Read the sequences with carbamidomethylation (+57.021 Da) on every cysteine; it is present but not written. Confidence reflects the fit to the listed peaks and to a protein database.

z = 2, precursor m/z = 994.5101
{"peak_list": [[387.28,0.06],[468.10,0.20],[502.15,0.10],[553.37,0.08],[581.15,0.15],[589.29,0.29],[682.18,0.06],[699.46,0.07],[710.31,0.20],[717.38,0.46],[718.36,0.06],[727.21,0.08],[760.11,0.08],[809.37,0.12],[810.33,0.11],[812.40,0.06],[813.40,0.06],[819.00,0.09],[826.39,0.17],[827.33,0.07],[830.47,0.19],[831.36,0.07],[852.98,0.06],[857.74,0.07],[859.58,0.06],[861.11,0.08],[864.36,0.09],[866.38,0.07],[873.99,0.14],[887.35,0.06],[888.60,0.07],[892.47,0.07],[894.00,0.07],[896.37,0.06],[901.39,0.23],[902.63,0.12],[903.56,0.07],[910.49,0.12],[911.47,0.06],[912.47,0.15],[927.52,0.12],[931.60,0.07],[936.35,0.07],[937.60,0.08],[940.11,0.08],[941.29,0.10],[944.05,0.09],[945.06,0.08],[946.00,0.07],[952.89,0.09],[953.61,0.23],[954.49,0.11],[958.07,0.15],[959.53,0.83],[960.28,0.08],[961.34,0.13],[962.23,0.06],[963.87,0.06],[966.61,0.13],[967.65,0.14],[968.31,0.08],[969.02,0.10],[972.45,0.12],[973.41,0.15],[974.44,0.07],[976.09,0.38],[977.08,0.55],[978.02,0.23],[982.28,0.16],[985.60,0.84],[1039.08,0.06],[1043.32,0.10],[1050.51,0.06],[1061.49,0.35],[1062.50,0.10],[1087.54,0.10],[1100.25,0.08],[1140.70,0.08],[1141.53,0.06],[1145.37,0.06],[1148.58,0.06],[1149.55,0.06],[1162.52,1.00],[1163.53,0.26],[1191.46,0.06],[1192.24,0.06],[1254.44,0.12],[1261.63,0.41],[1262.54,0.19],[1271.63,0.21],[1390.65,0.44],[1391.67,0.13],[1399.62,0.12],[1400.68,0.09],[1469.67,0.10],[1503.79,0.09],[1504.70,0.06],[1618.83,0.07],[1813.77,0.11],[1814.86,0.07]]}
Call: QLQDLEVTCALQSDLVR, 0.99
Mods: only the fixed ones
Chemical formula: C83H142N24O30S
Monoisotopic mass: 1987.0044 Da
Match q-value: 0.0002
Neutral mass: 1987.006 Da
Order not shown by the fragments: Q1-L2, L15-V16
What each peak is:
387.28 y3
502.15 y4
589.29 y5
717.38 y6
830.47 y7
901.39 y8
1061.49 y9
1162.52 y10
1261.63 y11
1390.65 y12
1503.79 y13
1618.83 y14
873.99 y15^2+
727.21 b6
826.39 b7
927.52 b8
1087.54 b9
1271.63 b11
1399.62 b12
1813.77 b16
812.40 y7-18
468.10 b4-17
710.31 b6-17
809.37 b7-17
910.49 b8-17
1469.67 b13-17
985.60 precursor-18^2+
718.36 y6 M+1
827.33 b7 M+1
831.36 y7 M+1
911.47 b8-17 M+1
1062.50 y9 M+1
1163.53 y10 M+1
1262.54 y11 M+1
1391.67 y12 M+1
1400.68 b12 M+1
1504.70 y13 M+1
1814.86 b16 M+1

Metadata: Cleavage enzyme: trypsin. The technique used to fragment the peptides was CID. MS2 resolution: low (0.5 m/z tolerance).